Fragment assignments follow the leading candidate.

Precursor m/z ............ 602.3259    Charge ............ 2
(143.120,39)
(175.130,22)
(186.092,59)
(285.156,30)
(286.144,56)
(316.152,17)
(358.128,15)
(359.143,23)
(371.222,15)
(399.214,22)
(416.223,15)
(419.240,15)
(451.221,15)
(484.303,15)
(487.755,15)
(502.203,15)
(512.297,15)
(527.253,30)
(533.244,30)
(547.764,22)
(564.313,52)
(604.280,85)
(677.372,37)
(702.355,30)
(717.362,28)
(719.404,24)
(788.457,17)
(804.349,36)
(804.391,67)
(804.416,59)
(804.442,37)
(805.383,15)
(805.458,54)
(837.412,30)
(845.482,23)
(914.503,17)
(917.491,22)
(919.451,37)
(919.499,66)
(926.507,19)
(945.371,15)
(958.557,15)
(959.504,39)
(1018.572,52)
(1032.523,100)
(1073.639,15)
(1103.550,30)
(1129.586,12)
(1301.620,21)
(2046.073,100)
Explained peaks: 451.221 is y3+, 564.313 is y4+, 805.458 is y6+, 919.499 is y7+, 1018.572 is y8+, 186.092 is b2+, 285.156 is b3+, 527.253 is b5+, 788.457 is y6-NH3+
Sequence: ANVNQLLEFR
Match confidence: 99%
Modified residues: none
Mass error: -2.9 ppm
Matched intensity: 23%
Cleavages seen: 6 of 9
Measured neutral mass: 1202.637 Da
Order not shown by the fragments: A1-N2, E8-R10

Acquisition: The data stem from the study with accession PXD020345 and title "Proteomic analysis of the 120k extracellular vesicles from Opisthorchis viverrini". The sample originates from Opisthorchis viverrini. The study characterises the proteome of purified 120k extracellular vesicles secreted by adult Opisthorchis viverrini liver flukes. The vesicles were split by sequential extraction into surface peptides released by trypsin shaving, intravesicular cargo proteins and membrane proteins. Cargo and membrane proteins were each run on a gel and cut into five slices. The sample: material: 120k extracellular vesicles from adult worm excretory/secretory products; medium: RPMI 1640 with 1% glucose; extract: intravesicular cargo proteins (sonication release); fraction: gel slice 1. Protease for the digest: trypsin. Data were collected on TripleTOF 6600.